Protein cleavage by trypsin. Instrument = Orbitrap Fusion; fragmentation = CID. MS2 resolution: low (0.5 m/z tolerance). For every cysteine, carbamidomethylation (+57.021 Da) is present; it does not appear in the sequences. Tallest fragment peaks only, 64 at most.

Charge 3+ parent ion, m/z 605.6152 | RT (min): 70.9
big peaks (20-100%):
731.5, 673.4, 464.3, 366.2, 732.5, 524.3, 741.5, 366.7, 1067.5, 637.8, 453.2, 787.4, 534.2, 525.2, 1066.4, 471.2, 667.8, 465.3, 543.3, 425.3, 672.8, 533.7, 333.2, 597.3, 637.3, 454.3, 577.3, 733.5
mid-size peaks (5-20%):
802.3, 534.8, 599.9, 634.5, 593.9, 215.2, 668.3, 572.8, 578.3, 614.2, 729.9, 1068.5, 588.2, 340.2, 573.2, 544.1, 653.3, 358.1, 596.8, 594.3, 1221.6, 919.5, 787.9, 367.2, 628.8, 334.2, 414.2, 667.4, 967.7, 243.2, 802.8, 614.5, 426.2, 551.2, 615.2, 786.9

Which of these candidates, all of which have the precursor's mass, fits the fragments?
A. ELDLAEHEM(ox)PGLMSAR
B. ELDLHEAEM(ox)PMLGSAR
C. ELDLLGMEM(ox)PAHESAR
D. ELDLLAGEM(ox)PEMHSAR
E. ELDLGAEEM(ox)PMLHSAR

Candidate A, ELDLAEHEM(ox)PGLMSAR. Count the b and y ions that match: 14 for A, 10 for B, 8 for C, 9 for D and 8 for E.

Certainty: 99%
Annotated peaks:
m/z 215.2: a_2
m/z 243.2: b_2
m/z 333.2: y_3
m/z 340.2: b_3-H2O
m/z 358.1: b_3
m/z 366.2: y_7(2+)
m/z 453.2: b_4-H2O
m/z 464.3: y_4
m/z 465.3: y_4 13C
m/z 471.2: b_4
m/z 524.3: b_5-H2O
m/z 533.7: b_9-H2O(2+)
m/z 572.8: y_10(2+)
m/z 577.3: y_5
m/z 599.9: p-H2O(3+)
m/z 634.5: y_6
m/z 637.3: y_11(2+)
m/z 653.3: b_6-H2O
m/z 667.4: b_12-H2O(2+)
m/z 672.8: y_12(2+)
m/z 731.5: y_7
m/z 786.9: y_14(2+)